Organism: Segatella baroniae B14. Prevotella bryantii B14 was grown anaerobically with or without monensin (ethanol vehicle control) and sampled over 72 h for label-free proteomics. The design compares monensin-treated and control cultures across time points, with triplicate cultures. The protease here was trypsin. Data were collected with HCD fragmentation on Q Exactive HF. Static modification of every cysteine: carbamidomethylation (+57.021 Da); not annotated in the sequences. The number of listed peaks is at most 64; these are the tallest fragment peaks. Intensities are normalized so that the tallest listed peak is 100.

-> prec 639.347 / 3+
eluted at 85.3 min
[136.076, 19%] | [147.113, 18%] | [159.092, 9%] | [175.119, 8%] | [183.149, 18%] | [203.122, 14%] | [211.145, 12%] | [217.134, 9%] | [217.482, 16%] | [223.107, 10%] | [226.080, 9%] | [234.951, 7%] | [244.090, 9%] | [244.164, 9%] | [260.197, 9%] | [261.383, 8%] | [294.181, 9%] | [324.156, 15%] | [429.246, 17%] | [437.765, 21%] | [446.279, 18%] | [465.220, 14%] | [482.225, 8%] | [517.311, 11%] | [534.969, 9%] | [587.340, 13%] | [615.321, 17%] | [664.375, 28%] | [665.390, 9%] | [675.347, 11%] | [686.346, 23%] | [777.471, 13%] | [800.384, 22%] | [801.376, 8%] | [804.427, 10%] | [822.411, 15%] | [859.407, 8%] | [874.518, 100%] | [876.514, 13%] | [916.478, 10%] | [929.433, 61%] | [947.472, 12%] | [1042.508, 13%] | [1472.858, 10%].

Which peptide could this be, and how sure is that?
KSEVNGANELPLFAWLK, firm, 99%

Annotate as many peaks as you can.
874.518 y7 | 929.433 b9 | 664.375 y5 | 686.346 b7 | 800.384 b8 | 437.765 y7^2+ | 446.279 y3 | 183.149 int(LP-28) | 147.113 y1 | 429.246 y3-17 | 615.321 b6 | 465.220 b9^2+ | 777.471 y6 | 1042.508 b10 | 211.145 int(LP) | 517.311 y4 | 260.197 y2 | 244.090 int(NE) | 159.092 Imm-W | 226.080 int(NE-18)

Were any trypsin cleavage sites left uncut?
The sequence shows 1: after K1.

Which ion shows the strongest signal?
m/z 874.518 is assigned as y7, that is, the last 7 residues (PLFAWLK), charge 1+.